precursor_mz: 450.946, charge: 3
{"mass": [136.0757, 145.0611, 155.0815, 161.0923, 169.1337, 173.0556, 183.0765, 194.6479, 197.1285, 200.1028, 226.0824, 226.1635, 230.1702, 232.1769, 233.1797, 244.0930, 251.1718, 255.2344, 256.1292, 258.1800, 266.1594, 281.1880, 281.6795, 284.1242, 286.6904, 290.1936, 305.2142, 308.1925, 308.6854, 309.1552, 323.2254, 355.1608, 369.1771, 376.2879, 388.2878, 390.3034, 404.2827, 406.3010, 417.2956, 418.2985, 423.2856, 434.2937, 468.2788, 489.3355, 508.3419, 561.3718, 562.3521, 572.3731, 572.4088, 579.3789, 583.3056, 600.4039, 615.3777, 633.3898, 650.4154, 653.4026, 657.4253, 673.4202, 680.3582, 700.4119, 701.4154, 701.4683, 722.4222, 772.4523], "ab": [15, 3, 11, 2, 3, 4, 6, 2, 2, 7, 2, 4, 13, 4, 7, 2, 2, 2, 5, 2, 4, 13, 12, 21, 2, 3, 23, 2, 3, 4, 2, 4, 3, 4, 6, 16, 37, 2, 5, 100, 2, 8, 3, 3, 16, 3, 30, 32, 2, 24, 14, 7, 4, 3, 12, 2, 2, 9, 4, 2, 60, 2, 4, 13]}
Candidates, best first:
  (tmtpro)-LPGEAQK(tmtpro): 0.99
Modified residues: a TMTpro tag on the N-terminus and a TMTpro tag on K7
Elemental formula: C48[13C]14H105N11[15N]4O17
Monoisotopic mass: 1349.8164 Da
Share of listed intensity explained: 63%
Backbone bonds with an ion: 5 of 6
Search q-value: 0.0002
Ion assignments: 155.0815 -> internal PG, 200.1028 -> internal AQ, 226.1635 -> y1++, 281.6795 -> y2-NH3++, 284.1242 -> internal PGE, 290.1936 -> y2++, 305.2142 -> cleaved tag, 355.1608 -> internal PGEA, 390.3034 -> a1, 418.2985 -> b1, 434.2937 -> y1-NH3, 561.3718 -> y2-H2O, 562.3521 -> y2-NH3, 572.3731 -> b3, 579.3789 -> y2, 633.3898 -> y3-NH3, 650.4154 -> y3, 673.4202 -> a4, 701.4154 -> b4, 772.4523 -> b5

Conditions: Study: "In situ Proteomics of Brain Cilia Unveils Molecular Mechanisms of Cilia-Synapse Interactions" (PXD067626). In terms of species, the sample is from Mus musculus. Sample conditions: extract: streptavidin-enriched biotinylated proteins; fraction: fraction 5. Digestion of the proteins employed trypsin. The fragmentation method was HCD.